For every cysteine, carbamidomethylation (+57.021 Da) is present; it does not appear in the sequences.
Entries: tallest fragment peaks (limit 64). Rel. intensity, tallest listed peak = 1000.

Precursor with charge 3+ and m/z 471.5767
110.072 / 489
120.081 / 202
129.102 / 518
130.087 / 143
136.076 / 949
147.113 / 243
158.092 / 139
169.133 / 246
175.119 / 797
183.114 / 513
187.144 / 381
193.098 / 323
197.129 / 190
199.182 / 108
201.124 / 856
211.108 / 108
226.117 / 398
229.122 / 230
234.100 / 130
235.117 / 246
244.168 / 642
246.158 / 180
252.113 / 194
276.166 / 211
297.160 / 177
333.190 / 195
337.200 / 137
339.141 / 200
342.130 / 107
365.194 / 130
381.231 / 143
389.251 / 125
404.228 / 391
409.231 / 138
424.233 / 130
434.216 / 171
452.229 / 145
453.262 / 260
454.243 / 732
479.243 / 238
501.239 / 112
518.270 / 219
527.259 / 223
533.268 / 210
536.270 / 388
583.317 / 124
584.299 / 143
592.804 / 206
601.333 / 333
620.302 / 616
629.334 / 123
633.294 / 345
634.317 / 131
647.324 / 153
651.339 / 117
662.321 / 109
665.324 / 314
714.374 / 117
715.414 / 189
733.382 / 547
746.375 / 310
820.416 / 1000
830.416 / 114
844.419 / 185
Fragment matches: 175.119 (y1+ +R), 246.158 (y2+ +A), 333.190 (y3+ +S), 404.228 (y4+ +A), 533.268 (y5+ +E), 620.302 (y6+ +S), 733.382 (y7+ +L), 820.416 (y8+ +S), 479.243 (y9++ +H), 536.270 (y11++ +GG), 592.804 (y12++ +L), 229.122 (b2+ +EV), 297.160 (b6++), 158.092 (y1-NH3+), 527.259 (y11-H2O++), 584.299 (y12-NH3++), 211.108 (b2-H2O+), 662.321 (b7-H2O+), 201.124 (a2+), 252.113 (GGH internal), 339.141 (GGHS internal), 365.194 (LGGH internal), 110.072 (imm. H)
Best match: EVLGGHSLSEASAR
How sure: 0.99
Mods: none | Monoisotopic mass: 1411.7056 Da | Share of listed intensity explained: 43% | Bonds covered: 11 of 13 | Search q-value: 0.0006

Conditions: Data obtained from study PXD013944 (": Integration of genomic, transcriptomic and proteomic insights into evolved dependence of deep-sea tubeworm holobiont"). Sample details: organism: Paraescarpia echinospica with endosymbiont; material: trophosome; setting: deep-sea cold seep. Protease: trypsin. The mass spectrometer was LTQ Orbitrap.